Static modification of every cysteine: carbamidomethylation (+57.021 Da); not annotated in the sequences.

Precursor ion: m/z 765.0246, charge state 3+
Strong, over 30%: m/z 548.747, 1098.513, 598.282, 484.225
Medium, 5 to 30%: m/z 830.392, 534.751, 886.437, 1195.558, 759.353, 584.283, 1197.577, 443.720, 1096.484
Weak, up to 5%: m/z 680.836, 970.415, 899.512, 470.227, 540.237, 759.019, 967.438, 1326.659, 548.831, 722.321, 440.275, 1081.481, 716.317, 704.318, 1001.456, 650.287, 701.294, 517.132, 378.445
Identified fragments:
y3 +HRK	440.275
y7	886.437
y7²⁺	443.720
y8 +D	1001.456
y9 +P	1098.513
y10 +V	1197.577
b6	830.392
b7 +H	967.438
b7²⁺	484.225
b8 +E	1096.484
b8²⁺	548.747
b9 +V	1195.558
b9²⁺	598.282
b11²⁺ +PD	704.318
y9-NH3	1081.481
b5-NH3	650.287
b8-NH3²⁺	540.237
precursor-H2O³⁺	759.019
precursor-NH3³⁺	759.353
Peptide matches:
#1 RFFESYHEVPDGTQCHRK (prob. 90%)
PTMs: only the fixed ones
Elemental formula: C100H145N31O30S
Mass error: +1.1 ppm
Intensity explained: 85%
Cleavages seen: 7 of 17
From protein: NADH dehydrogenase [ubiquinone] 1 alpha subcomplex subunit 11 (Ndufa11, Q9D8B4)
Organism: Mus musculus
Measured neutral mass: 2292.052 Da

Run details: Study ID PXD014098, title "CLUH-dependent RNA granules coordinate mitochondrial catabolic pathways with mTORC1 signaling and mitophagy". The sample is from Mus musculus. The digesting enzyme was trypsin. Mass spectrometer Q Exactive, fragmentation HCD.